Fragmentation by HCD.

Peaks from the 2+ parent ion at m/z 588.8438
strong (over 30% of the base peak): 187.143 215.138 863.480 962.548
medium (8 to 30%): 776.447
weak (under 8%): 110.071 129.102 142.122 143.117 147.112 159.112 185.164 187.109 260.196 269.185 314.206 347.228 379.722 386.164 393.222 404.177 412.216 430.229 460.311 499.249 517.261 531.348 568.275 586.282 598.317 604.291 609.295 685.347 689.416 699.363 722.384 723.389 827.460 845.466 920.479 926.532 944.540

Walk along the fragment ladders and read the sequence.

In neutral form, the 2+ precursor at m/z 588.8438 has a mass of 1175.673 Da.

y ladder, read from the C-terminal end, beginning with water plus a proton (19.018):
y1 147.112: +128.094 = K
y2 260.196: +113.084 = L/I
y3 347.228: +87.032 = S
y4 460.311: +113.083 = L/I
y5 531.348: +71.037 = A
y7 689.416: +158.068 = a gap (could be A + S, or G + T, in either order)
y8 776.447: +87.031 = S
y9 863.480: +87.033 = S
y10 962.548: +99.068 = V
Final y -> MH+: 214.13 = a gap (could be L/I + T, in either order)

We read the b series from the N-terminus, starting from a proton (1.007):
b2 215.138: +214.131 = a gap (could be L/I + T, in either order)
b3 314.206: +99.068 = V

Result: [214.131 Da]VSS[158.068 Da]ALSLK, incomplete where a mass is shown. Read L as L or I.

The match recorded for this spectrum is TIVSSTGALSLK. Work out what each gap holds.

TI weighs 214.132, for the gap of 214.131.
TG weighs 158.069, for the gap of 158.068.
Whole peptide: calculated 1175.676 Da, measured 1175.673.

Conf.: 99%
Explained peaks: {"147.112": "y1", "260.196": "y2", "347.228": "y3", "460.311": "y4", "531.348": "y5", "689.416": "y7", "776.447": "y8", "863.480": "y9", "962.548": "y10", "215.138": "b2", "314.206": "b3", "129.102": "y1-H2O", "379.722": "y8-H2O²⁺", "845.466": "y9-H2O", "944.540": "y10-H2O", "699.363": "b8-H2O", "187.143": "a2", "159.112": "int(VS-CO)", "187.109": "int(VS)"}